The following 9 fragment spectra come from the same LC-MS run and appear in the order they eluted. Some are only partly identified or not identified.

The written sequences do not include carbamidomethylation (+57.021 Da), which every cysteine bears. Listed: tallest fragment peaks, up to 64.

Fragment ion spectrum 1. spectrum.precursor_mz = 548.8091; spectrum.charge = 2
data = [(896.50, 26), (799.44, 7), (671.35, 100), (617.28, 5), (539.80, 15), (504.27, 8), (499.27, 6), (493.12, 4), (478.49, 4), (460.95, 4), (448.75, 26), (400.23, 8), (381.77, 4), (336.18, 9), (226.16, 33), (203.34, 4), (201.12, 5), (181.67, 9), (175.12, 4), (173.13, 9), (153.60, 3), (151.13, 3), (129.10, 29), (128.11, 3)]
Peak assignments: 671.35: y7, 226.16: int. PK, 448.75: y9 2+, 896.50: y9, 539.80: p-H2O 2+, 336.18: y7 2+, 173.13: a2, 400.23: y8 2+, 799.44: y8, 499.27: y10 2+, 201.12: b2, 175.12: y1
Best candidate: VTPKPGTGPSR, 90%
Calculated mass: 1095.6037 Da; Precursor mass error: -0.0 ppm; Bond coverage: 5 of 10

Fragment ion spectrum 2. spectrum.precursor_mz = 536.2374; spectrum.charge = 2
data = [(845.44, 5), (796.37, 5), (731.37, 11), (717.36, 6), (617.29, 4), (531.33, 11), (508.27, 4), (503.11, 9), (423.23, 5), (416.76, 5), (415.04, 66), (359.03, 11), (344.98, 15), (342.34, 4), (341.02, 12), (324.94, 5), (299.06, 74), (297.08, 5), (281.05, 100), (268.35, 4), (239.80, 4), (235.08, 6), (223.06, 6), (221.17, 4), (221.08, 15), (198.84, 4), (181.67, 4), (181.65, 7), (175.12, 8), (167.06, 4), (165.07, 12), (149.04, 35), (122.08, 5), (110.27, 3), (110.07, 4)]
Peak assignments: none
Best candidate: unassigned

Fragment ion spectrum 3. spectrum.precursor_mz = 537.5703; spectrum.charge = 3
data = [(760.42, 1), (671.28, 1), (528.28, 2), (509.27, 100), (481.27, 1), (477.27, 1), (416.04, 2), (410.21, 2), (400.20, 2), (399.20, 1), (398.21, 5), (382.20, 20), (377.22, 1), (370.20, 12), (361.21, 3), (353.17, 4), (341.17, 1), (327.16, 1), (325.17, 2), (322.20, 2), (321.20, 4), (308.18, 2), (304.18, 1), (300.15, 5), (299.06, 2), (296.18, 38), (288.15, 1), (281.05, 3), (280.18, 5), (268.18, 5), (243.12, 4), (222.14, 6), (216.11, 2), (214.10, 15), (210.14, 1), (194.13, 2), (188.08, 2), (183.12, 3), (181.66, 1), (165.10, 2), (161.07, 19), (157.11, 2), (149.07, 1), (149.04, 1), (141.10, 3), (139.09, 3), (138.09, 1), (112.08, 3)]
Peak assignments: 671.28: b14 2+
Best candidate: HADDSAPGQHNGPGPGP, 50%

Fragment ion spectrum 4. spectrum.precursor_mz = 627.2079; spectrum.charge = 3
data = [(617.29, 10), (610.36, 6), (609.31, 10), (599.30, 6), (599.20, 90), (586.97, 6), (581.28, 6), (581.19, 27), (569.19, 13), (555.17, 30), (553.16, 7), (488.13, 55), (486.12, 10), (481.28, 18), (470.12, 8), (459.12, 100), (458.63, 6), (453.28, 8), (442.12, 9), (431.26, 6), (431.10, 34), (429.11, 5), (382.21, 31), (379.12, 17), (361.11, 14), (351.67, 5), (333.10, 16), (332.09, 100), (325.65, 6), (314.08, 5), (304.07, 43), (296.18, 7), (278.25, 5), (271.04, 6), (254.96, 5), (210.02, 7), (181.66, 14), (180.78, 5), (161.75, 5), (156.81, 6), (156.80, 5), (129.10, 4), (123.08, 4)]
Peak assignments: none
Best candidate: unidentified

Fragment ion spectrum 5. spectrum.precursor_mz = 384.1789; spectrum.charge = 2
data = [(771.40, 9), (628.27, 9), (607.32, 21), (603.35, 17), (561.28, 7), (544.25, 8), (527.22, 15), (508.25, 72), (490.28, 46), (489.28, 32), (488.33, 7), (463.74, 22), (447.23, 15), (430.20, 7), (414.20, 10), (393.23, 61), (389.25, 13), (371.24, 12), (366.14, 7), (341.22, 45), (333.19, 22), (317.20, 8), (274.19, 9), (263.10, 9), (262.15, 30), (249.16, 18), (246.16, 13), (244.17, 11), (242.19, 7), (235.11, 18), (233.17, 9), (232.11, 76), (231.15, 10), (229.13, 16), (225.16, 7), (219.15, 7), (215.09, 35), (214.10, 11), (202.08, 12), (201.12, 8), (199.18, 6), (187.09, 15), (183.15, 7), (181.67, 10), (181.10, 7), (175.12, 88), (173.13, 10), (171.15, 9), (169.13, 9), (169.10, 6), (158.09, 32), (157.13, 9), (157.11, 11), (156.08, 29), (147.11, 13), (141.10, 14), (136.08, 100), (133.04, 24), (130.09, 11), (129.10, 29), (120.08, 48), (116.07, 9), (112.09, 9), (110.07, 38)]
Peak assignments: none
Best candidate: unidentified

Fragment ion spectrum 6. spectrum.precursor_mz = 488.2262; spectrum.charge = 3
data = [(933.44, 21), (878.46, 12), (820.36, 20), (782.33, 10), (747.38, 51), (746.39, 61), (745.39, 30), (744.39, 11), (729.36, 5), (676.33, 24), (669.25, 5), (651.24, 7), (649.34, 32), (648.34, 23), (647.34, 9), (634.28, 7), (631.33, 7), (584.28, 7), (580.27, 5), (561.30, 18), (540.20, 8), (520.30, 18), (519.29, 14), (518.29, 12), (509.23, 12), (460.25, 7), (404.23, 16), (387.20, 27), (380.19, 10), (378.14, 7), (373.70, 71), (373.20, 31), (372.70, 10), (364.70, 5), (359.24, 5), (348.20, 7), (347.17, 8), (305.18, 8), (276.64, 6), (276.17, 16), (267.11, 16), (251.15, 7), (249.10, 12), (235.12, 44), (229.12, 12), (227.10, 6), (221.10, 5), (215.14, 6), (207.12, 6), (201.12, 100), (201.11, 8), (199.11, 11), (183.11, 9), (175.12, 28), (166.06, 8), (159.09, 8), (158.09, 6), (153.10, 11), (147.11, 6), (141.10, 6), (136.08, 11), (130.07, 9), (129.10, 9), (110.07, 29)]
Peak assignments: 373.20: y7 2+, 745.39: y7, 175.12: y1, 561.30: y5, 460.25: y4, 158.09: y1-NH3
Best candidate: [Acetyl]-MNAEVMSPTTPSR, 25%
Apparently also in the isolation window: LEHEASDPHLWDDQTR (4+), giving 276.17: y2, 380.19: b3, 404.23: y3, 509.23: b4, 580.27: b5, 634.28: y5, 782.33: b7, 820.36: y6, 933.44: y7

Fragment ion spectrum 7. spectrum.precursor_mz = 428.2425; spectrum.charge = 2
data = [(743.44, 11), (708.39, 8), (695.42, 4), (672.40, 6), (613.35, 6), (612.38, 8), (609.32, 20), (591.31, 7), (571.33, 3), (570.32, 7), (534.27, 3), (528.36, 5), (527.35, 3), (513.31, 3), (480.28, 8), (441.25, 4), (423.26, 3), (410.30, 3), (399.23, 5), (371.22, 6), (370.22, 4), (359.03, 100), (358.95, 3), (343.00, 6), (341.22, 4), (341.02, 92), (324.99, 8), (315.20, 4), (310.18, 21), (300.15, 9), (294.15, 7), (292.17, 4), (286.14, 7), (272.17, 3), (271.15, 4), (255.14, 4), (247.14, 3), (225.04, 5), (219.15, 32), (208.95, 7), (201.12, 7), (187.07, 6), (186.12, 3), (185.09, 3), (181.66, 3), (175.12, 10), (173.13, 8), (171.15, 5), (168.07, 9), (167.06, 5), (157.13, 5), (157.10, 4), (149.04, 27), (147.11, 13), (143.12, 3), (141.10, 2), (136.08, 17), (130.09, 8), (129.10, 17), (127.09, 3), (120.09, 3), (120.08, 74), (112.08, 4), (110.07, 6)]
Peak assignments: none
Best candidate: not identified

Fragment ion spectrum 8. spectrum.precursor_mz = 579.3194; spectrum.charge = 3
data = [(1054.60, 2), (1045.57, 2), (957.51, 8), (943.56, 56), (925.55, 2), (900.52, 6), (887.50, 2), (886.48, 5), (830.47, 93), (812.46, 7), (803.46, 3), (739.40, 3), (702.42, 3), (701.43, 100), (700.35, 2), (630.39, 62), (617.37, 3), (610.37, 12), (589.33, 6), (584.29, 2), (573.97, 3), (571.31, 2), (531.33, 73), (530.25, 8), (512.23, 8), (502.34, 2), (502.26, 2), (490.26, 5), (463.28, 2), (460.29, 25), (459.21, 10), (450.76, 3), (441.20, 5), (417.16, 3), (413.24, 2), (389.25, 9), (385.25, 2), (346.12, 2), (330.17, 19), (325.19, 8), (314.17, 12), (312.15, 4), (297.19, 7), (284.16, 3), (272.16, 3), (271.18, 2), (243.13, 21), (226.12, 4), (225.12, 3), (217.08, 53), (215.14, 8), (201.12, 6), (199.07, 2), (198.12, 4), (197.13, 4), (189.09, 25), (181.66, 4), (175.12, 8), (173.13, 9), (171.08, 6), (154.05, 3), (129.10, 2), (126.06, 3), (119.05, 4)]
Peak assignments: none
Best candidate: none found
Part of the spectrum fits: SELEAVAATLR (2+), giving 175.12: y1, 217.08: b2, 330.17: b3, 389.25: y3, 459.21: b4, 460.29: y4, 530.25: b5, 531.33: y5, 630.39: y6, 700.35: b7, 701.43: y7, 830.47: y8, 943.56: y9

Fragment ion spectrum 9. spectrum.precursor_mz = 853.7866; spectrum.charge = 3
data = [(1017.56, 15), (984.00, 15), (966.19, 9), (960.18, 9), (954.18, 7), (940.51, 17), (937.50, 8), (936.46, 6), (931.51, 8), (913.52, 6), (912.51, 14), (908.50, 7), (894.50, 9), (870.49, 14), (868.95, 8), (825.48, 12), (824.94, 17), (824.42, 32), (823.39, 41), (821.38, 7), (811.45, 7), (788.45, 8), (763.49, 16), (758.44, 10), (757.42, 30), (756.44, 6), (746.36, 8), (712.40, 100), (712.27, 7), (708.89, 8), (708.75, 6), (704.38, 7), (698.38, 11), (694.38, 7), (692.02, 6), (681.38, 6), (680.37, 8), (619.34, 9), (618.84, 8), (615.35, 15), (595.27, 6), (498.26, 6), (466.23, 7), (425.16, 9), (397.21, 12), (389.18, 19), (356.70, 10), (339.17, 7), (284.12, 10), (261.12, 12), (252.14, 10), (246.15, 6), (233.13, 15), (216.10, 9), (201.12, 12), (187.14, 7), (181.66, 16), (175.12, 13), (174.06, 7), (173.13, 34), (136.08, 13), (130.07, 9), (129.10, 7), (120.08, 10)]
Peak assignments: 712.40: y7, 940.51: y9, 615.35: y6, 912.51: b9, 397.21: int. PGEI, 825.48: y8, 698.38: b7, 356.70: y7 2+, 284.12: int. PGE, 894.50: b9-H2O, 680.37: b7-H2O, 931.51: y18 2+, 187.14: a2, 694.38: y7-H2O, 811.45: b8, 129.10: y1-H2O, 498.26: b5, 595.27: int. PPDDLG
Best candidate: LTPGEISLTPPDDLGIDIPPSGVQK, 90%
Calculated mass: 2558.3479 Da; Precursor mass error: -3.9 ppm; Bond coverage: 8 of 24

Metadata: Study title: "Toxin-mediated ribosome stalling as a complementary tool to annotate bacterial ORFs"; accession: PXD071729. The sample under study is from Mycobacterium tuberculosis H37Rv. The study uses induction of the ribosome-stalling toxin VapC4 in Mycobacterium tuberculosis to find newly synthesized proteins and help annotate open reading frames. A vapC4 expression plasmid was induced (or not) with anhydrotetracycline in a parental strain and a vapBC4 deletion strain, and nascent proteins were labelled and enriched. The sample was digested using trypsin. The instrument used was Orbitrap Eclipse.